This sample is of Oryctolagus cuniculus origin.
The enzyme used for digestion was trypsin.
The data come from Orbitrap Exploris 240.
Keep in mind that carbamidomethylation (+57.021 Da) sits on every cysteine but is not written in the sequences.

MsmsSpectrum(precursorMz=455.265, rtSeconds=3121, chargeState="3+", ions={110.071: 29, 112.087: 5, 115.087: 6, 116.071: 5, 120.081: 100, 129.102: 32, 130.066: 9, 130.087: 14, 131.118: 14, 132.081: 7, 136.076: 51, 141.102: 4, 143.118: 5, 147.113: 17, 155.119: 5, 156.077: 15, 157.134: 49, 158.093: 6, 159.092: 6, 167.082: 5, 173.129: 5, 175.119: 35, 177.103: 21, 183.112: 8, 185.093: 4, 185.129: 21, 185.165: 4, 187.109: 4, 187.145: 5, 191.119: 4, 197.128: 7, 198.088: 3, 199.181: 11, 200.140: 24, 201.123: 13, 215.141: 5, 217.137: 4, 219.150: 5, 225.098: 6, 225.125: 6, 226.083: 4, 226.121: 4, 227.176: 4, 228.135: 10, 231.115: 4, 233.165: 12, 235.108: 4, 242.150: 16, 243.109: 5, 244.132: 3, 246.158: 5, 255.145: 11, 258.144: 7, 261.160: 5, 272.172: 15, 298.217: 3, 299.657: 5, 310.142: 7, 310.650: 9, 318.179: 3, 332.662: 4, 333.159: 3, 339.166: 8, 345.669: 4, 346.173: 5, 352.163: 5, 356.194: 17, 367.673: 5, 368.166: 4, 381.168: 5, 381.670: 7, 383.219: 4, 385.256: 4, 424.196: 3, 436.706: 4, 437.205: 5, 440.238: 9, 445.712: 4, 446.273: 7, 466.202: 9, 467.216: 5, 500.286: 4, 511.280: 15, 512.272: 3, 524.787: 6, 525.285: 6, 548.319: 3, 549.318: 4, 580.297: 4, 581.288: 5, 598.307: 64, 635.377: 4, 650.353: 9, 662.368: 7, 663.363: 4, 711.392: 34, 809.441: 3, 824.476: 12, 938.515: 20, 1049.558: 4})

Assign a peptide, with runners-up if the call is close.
{"ALLQNLLSAGHAR": "99%"}

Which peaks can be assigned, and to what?
175.119 y1, 246.158 y2, 383.219 y3, 440.238 y4, 511.280 y5, 598.307 y6, 299.657 y6++, 711.392 y7, 356.194 y7++, 824.476 y8, 938.515 y9, 185.129 b2, 298.217 b3, 158.093 y1-NH3, 580.297 y6-H2O, 581.288 y6-NH3, 1049.558 y10-NH3, 524.787 y10-H2O++, 525.285 y10-NH3++, 157.134 a2, 110.071 imm. H, 112.087 imm. R-NH3

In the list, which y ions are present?
y1, y2, y3, y4, y5, y6, y7, y8 and y9.

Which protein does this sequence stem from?
Fumarylacetoacetase (FAH, G1SM91), residues 74 to 86.